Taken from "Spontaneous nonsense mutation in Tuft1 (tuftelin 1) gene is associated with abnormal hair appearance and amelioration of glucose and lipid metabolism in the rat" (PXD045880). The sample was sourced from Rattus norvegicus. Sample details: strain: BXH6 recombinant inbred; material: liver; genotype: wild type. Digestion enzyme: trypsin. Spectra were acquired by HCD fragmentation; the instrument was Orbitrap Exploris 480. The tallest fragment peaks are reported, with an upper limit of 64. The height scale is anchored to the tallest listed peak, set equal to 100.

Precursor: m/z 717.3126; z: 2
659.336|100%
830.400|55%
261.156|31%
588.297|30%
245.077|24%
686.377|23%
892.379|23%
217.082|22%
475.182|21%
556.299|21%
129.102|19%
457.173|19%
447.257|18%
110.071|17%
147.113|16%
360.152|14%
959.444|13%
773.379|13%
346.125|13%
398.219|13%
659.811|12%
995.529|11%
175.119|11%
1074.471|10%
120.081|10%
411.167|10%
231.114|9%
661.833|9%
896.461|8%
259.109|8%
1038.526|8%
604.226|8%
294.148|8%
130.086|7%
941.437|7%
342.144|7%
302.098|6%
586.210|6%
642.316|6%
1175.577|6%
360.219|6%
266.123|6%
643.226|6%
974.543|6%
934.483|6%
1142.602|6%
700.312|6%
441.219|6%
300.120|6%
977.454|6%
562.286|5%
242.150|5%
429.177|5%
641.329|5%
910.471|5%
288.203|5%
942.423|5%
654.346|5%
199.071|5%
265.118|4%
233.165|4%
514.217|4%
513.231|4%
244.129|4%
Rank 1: (-17.03)-QFTDEGNPDSVNK (prob. 0.99)
PTMs: cyclisation to pyroglutamate on the N-terminus; Calculated mass: 1432.6107 Da; Error: -0.0 ppm; Bonds covered: 10 of 12; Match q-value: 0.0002; Measured neutral mass: 1432.611 Da
Interpreted peaks: imm(F) = 120.081, y1-H2O = 129.102, y1-NH3 = 130.086, y1 = 147.113, int(TD-H2O) = 199.071, int(TD) = 217.082, a2 = 231.114, y2-NH3 = 244.129, int(DE) = 245.077, b2 = 259.109, y2 = 261.156, int(PDS) = 300.120, int(DEG) = 302.098, b3-H2O = 342.144, int(TDE) = 346.125, b3 = 360.152, y4 = 447.257, b4-H2O = 457.173, b4 = 475.182, int(PDSVN) = 513.231, y5 = 562.286, b5-H2O = 586.210, b5 = 604.226, y6-H2O = 641.329, y6-NH3 = 642.316, y6 = 659.336, y7 = 773.379, y8 = 830.400, y9-H2O = 941.437, y9-NH3 = 942.423, y9 = 959.444, y10 = 1074.471